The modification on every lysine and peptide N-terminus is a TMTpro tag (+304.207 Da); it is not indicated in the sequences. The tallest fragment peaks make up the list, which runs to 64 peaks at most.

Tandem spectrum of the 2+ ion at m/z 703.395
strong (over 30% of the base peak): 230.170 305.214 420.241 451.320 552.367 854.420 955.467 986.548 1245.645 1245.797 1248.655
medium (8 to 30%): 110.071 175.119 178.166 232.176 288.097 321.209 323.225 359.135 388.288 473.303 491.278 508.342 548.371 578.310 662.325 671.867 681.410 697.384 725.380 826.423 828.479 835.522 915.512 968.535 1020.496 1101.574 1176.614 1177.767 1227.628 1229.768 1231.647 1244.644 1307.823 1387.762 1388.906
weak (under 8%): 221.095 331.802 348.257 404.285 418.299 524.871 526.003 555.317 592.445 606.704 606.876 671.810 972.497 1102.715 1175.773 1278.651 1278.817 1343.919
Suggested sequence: DASFETK (0.99)
Mods: only the fixed ones
Calculated mass: 1404.7746 Da
Bond coverage: 6 of 6
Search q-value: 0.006
Protein's organism: Mus musculus
Precursor neutral mass: 1404.775 Da
Peptide ends: one end was not made by the enzyme
Annotated peaks: cleaved tag = 305.214, b(1) = 420.241, y(1) = 451.320, b(2) = 491.278, y(2) = 552.367, b(3) = 578.310, y(3) = 681.410, a(4) = 697.384, b(4) = 725.380, a(5) = 826.423, y(4) = 828.479, b(5) = 854.420, y(5) = 915.512, b(6) = 955.467, y(6)-H2O = 968.535, y(6) = 986.548

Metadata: Origin (species): Mus musculus. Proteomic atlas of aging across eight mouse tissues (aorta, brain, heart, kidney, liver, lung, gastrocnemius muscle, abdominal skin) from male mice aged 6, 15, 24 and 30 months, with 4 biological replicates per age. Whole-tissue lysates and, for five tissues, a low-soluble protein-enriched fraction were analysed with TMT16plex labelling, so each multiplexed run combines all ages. Conditions of this sample: strain: C57BL/6J; genotype: wild type; mixed in run: ages 6, 15, 24 and 30 months. Digestion of the proteins employed trypsin. Instrument = Orbitrap Fusion Lumos.